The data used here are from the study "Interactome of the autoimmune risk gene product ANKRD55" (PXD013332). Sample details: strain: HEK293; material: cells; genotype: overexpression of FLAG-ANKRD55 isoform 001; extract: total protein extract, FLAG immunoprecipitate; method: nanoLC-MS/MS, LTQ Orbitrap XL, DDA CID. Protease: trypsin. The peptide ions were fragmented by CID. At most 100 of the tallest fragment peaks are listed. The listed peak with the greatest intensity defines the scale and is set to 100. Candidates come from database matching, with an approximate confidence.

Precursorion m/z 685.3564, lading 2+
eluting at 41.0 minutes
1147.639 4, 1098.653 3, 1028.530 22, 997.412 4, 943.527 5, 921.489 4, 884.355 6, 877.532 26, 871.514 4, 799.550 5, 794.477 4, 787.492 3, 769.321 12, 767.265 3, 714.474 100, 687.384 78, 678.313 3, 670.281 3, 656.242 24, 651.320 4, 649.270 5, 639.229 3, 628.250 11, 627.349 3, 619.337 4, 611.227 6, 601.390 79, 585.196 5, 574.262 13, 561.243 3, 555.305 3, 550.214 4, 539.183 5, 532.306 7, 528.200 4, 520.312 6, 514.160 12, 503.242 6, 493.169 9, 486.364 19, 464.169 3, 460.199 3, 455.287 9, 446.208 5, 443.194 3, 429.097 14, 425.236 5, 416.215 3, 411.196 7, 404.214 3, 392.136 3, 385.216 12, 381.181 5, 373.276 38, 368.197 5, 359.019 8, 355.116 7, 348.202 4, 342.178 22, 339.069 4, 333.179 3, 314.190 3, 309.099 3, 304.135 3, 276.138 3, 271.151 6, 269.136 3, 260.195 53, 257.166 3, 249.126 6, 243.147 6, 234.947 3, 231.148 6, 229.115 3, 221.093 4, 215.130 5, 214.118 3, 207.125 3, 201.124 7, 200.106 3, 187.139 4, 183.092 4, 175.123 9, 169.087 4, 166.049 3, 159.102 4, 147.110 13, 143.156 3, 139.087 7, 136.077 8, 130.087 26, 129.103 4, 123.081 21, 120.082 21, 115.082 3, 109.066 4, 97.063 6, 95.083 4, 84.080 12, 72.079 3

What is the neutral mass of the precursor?
1368.698 Da, where the mass equals 2 times (m/z − 1.00728).

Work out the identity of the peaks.
y1 147.110
y2 260.195
y3 373.276
y4 486.364
y5 601.390
y6 714.474
y7 877.532
y8 1028.530
b3 214.118
b4 342.178
b5 493.169
b6 656.242
b7 769.321
b8 884.355
b9 997.412
y1-H2O 129.103
y1-NH3 130.087
int(ID-CO) 201.124
int(ID) 229.115
int(IDLI) 455.287
int(AQC[Trioxidation]Y) 514.160
Imm-K-NH3 84.080
Imm-Y 136.077

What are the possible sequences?
AAAQC[Trioxidation]YIDLIIK [0.90]